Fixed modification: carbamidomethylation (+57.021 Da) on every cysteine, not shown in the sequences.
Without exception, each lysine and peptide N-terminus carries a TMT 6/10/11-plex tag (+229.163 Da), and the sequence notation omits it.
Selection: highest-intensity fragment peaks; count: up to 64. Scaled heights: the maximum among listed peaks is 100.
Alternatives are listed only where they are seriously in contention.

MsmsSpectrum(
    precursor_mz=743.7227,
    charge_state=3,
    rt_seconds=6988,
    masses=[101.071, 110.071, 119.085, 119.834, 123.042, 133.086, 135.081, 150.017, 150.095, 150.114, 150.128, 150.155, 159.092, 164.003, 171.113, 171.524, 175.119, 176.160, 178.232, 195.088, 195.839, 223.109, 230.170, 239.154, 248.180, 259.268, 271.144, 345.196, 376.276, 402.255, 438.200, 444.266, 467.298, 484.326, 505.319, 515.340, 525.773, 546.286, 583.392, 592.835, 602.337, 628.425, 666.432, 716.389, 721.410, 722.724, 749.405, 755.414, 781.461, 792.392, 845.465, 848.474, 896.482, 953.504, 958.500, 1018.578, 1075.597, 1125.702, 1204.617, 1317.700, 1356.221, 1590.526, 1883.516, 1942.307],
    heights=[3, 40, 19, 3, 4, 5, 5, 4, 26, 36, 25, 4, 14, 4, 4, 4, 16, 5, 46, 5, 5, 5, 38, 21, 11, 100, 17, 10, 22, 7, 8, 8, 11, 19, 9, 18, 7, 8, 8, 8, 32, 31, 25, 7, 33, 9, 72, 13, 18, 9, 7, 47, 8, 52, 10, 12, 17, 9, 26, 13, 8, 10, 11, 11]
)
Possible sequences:
* DVTGFVLGGHGDDM(ox)VPLVR, probability 0.99
Formula: C95[13C]4H158N25[15N]O30S
Monoisotopic mass: 2228.1462 Da
Matched intensity: 44%
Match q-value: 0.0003
Source protein: Malate dehydrogenase (mdh, P49814)
Taxon: Bacillus subtilis
Precursor neutral mass: 2228.146 Da
Order not shown by the fragments: T3-G4, L7-G8, H10-D12, D13-M14, P16-V18
Fragment annotation:
175.119	y1
484.326	y4
583.392	y5
845.465	y7
345.196	b1
444.266	b2
602.337	b4
749.405	b5
848.474	b6
1018.578	b8
1075.597	b9
467.298	y4-NH3
666.432	y6-CH4SO
781.461	y7-CH4SO
896.482	y8-CH4SO
953.504	y9-CH4SO
1317.700	y13-CH4SO
721.410	a5
110.071	Imm-H
230.170	cleaved tag

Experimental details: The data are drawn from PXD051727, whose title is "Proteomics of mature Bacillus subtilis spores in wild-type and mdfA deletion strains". Source species: Bacillus subtilis PY79. The sample: strain: PY79; material: mature spores; extract: high pH reversed-phase peptide fraction; fraction: 4. The digest was prepared with trypsin. Instrument: Orbitrap Fusion.